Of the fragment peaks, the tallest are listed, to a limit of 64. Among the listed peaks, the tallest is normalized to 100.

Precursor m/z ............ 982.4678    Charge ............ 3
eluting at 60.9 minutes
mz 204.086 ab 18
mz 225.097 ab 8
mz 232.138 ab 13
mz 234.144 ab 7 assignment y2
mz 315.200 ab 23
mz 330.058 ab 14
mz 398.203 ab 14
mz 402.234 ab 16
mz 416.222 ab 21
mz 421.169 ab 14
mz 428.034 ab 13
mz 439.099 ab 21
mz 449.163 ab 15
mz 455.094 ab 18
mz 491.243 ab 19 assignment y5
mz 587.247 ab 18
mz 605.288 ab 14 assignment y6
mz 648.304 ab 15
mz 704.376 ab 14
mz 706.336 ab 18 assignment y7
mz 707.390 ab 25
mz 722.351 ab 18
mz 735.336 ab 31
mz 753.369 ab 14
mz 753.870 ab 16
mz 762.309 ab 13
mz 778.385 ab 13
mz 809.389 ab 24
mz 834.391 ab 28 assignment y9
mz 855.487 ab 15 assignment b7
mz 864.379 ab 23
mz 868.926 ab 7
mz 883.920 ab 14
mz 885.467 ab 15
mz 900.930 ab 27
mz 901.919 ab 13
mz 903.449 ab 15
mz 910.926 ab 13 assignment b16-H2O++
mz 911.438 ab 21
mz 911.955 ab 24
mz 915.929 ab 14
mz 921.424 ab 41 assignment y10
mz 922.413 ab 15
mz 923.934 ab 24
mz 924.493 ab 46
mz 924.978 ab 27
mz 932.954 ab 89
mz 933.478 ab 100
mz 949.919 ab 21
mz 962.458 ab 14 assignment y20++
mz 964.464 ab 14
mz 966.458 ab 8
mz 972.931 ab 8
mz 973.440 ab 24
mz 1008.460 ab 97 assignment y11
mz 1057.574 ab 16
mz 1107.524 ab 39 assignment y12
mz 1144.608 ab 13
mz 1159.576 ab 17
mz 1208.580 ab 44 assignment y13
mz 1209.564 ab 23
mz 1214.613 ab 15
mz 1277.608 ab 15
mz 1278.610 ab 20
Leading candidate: KIKENEIS(+79.97)PTNSTSQTVSSGATNGAESK, 70%; else KIKENEISPTNS(+79.97)TSQTVSSGATNGAESK, 5%
These differ only in where the modification sits.

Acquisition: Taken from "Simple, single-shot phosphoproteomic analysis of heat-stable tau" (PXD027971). Species in the dataset: Macaca mulatta and Rattus norvegicus. The enzyme used for digestion was trypsin. Note that the instrument was Q Exactive.